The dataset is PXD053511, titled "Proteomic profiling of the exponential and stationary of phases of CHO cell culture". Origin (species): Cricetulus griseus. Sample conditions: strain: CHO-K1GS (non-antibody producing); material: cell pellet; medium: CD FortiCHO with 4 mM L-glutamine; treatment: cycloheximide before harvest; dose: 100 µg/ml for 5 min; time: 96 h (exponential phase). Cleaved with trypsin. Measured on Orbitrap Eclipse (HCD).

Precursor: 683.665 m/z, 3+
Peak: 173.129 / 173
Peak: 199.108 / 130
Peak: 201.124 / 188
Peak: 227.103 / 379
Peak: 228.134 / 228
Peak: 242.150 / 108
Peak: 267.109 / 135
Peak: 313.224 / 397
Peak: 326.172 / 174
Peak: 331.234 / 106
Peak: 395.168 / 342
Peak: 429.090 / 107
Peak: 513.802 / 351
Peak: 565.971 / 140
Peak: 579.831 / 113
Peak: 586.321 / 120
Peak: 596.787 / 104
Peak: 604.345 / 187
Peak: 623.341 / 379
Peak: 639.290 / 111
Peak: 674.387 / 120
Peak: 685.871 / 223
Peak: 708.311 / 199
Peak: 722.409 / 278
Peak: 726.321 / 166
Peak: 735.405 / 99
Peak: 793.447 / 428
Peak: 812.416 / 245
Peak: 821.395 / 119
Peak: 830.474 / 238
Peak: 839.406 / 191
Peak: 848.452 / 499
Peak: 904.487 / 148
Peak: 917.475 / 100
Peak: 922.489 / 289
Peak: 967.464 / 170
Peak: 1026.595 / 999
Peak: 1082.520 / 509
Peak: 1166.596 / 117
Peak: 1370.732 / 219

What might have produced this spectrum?
EHQPFSLQC[+57.0215]EAVYEALK
Match confidence: 99%

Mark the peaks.
267.109 (b2), 313.224 (y3-H2O), 331.234 (y3), 395.168 (b3), 596.787 (y10-H2O++), 623.341 (y5), 639.290 (b5), 708.311 (b6-H2O), 722.409 (y6), 726.321 (b6), 793.447 (y7), 821.395 (b7-H2O), 839.406 (b7), 904.487 (y8-H2O), 922.489 (y8), 967.464 (b8), 1082.520 (y9)
Probable second peptide in the scan: GALSKEPEPEPEVPDIKLDWQEVK, charge 4, m/z 684.11; its peaks: 242.150 (b3), 586.321 (b6), 812.416 (b8), 917.475 (y7), 1370.732 (y11)